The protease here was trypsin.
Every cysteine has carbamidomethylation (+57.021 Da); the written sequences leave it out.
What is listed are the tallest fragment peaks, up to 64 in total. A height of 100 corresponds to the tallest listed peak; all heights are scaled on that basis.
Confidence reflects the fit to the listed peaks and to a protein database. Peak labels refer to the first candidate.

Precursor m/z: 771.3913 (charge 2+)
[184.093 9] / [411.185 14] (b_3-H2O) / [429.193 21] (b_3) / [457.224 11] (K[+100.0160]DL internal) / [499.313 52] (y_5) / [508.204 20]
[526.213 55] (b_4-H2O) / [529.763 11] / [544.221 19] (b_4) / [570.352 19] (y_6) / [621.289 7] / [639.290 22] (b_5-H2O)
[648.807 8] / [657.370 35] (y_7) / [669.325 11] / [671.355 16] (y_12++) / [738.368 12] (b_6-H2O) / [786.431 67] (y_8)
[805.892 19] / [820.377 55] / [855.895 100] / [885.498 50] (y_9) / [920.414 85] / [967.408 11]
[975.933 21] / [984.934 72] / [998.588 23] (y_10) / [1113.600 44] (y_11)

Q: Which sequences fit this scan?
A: EAK[+100.0160]DLVESAPAALK, 90%

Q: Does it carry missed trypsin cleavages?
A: Count: 0.